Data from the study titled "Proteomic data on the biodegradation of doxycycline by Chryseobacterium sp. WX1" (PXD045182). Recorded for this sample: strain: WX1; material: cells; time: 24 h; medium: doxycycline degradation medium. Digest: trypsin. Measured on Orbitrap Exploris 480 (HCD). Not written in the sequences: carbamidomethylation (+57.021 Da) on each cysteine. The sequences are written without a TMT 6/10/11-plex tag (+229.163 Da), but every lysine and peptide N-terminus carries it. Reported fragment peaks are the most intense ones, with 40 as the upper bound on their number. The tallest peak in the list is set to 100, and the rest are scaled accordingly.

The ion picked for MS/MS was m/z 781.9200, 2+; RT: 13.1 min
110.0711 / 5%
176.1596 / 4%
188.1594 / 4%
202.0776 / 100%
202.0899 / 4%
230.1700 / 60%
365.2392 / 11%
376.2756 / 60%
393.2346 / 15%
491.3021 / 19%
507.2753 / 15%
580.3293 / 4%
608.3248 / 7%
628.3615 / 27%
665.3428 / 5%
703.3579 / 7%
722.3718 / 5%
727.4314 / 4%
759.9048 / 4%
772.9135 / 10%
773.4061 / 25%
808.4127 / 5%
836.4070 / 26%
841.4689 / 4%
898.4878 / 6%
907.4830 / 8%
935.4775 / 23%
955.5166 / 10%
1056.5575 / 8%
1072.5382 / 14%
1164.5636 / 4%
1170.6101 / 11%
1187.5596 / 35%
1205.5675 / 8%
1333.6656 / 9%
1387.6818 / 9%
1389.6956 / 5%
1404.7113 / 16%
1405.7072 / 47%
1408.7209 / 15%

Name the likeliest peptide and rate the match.
#1 YNTGGNVHDK (99%)

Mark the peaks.
y_1 376.28
y_2 491.30
y_3 628.36
y_4 727.43
y_5 841.47
y_6 898.49
y_7 955.52
y_8 1056.56
y_9 1170.61
b_1 393.23
b_2 507.28
b_3 608.32
b_4 665.34
b_5 722.37
b_6 836.41
b_7 935.48
b_8 1072.54
b_9 1187.56
a_1 365.24
a_3 580.33
a_6 808.41
a_7 907.48
prec-18(2+) 772.91
prec-17(2+) 773.41
H immonium 110.07
cleaved tag 230.17

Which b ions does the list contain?
b1, b2, b3, b4, b5, b6, b7, b8 and b9.